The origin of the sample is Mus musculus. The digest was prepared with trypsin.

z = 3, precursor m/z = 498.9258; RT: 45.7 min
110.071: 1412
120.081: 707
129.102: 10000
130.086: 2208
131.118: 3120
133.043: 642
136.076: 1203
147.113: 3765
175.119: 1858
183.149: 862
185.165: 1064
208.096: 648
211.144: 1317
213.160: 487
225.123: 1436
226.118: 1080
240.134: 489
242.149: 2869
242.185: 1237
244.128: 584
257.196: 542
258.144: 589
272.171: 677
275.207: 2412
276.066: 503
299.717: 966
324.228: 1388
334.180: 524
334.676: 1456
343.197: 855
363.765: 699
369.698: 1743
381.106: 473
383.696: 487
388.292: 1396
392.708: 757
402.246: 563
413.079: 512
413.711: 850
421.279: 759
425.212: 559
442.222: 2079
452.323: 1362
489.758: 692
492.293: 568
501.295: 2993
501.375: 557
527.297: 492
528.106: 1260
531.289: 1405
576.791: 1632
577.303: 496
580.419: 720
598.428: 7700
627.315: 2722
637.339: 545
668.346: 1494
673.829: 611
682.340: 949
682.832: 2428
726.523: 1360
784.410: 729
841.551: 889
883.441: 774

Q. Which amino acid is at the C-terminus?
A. Lysine [K].

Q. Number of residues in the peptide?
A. It contains 12 residues.

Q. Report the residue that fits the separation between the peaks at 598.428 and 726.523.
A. With a residue mass of 128.095, lysine (K) matches the gap of 128.095.

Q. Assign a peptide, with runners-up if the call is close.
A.
1) LQTC[Trioxidation]C[Carbamidomethyl]DKPLLKK (0.90)

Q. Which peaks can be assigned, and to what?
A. 147.113 [y_1 +K]; 275.207 [y_2 +K]; 388.292 [y_3 +L]; 501.375 [y_4 +L]; 598.428 [y_5 +P]; 299.717 [y_5^2]; 726.523 [y_6 +K]; 363.765 [y_6^2]; 841.551 [y_7 +D]; 421.279 [y_7^2]; 501.295 [y_8^2 +C[Carbamidomethyl]]; 576.791 [y_9^2 +C[Trioxidation]]; 627.315 [y_10^2 +T]; 242.149 [b_2 +LQ]; 343.197 [b_3 +T]; 129.102 [y_1-H2O]; 130.086 [y_1-NH3]; 257.196 [y_2-H2O]; 492.293 [y_8-H2O^2]; 682.340 [y_11-H2O^2]; 682.832 [y_11-NH3^2]; 225.123 [b_2-NH3]; 183.149 [internal PL-CO]; 211.144 [internal PL]; 242.185 [internal LK]; 244.128 [internal DK]; 276.066 [internal C[Carbamidomethyl]D]; 324.228 [internal PLL]; 381.106 [internal QTC[Trioxidation]]; 413.079 [internal TC[Trioxidation]C[Carbamidomethyl]]; 452.323 [internal KPLL]; 528.106 [internal TC[Trioxidation]C[Carbamidomethyl]D]; 133.043 [imm. C(cam)]